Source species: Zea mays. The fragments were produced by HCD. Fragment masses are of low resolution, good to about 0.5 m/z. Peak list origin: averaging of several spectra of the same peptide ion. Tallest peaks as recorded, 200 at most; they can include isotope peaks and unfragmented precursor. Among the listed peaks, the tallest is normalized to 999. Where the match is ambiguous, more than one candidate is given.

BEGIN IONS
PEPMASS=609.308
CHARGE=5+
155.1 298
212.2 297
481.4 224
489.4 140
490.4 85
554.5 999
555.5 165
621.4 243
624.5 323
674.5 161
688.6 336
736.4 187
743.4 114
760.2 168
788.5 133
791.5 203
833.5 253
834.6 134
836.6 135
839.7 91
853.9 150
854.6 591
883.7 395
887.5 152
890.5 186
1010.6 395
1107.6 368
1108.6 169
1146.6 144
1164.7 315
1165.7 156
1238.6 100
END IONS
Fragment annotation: 624.5 -> y5+; 854.6 -> y7+; 1010.6 -> y9+; 1107.6 -> y10+; 554.5 -> y10++; 1164.7 -> y11+; 743.4 -> y20+++; 887.5 -> b8+; 1238.6 -> b11+; 688.6 -> b12++; 883.7 -> b15++; 890.5 -> b24+++; 836.6 -> y7-H2O+; 1146.6 -> y11-H2O+; 212.2 -> b2-H2O+; 1108.6 -> y10+ isotope; 1165.7 -> y11+ isotope
Possible peptides:
* TKPDQMDAITHHIYNLGPGVDDHLVQK (90%)
Calculated monoisotopic mass: 3041.5029 Da
Explained intensity: 66%